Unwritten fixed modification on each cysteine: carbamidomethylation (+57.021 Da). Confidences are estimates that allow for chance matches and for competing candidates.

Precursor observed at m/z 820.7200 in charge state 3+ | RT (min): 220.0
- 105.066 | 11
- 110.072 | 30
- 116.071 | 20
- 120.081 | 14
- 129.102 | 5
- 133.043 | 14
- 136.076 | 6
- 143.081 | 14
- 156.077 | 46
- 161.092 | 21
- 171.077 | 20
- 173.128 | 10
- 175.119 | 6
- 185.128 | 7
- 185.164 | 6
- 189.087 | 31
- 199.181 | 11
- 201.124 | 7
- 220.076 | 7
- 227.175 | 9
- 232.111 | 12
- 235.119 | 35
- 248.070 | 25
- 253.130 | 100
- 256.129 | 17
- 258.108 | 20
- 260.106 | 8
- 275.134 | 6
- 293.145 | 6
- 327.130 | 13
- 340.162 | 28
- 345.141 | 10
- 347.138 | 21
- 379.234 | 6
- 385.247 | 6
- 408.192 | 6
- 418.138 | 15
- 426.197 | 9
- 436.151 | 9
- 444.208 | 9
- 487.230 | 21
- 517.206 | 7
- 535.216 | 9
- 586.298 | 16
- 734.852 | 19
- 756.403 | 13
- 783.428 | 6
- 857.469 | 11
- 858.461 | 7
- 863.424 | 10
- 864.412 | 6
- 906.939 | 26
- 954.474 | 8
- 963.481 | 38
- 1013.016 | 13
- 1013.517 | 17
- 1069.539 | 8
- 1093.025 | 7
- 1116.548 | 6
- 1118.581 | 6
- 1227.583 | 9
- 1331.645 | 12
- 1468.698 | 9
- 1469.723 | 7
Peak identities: 110.072 = immonium H | 120.081 = immonium F | 133.043 = immonium C(cam) | 156.077 = y1 | 161.092 = a2 | 171.077 = b2-H2O | 173.128 = internal-LS-CO | 189.087 = b2 | 201.124 = internal-LS | 220.076 = internal-SC-CO | 232.111 = internal-CV-CO | 235.119 = y2-H2O | 248.070 = internal-SC | 253.130 = y2 | 258.108 = b3-H2O | 260.106 = internal-CV | 340.162 = y3 | 347.138 = internal-SCV | 418.138 = b4-H2O | 436.151 = b4 | 487.230 = y4 | 517.206 = b5-H2O | 535.216 = b5 | 586.298 = y5 | 734.852 = y13++ | 756.403 = y7 | 863.424 = y16++ | 906.939 = y17++ | 954.474 = y18-H2O++ | 963.481 = y18++ | 1013.016 = y19++ | 1013.517 = y19++ 13C | 1093.025 = y20++ | 1116.548 = y10 | 1227.583 = y11-NH3 | 1331.645 = y12 | 1468.698 = y13
Sequence: STSCVLSSAVHSQCVTGLVFSPH (prob. 0.90)
PTMs: only the fixed ones
Molecular formula: C104H166N30O35S2
Organism: Homo sapiens
Precursor neutral mass: 2459.138 Da
Order taken from the database: S1-T2, S8-V10, S12-Q13, C14-T16, G17-L18

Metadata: Source organism: Homo sapiens. Experimental condition: material: formalin-fixed paraffin-embedded tumor tissue; clinical group: diffuse large B-cell lymphoma; mixed: patient tumor and super-SILAC cell line standard; extract: tryptic peptides, strong anion exchange fractionation. MS2 fragmentation method: HCD.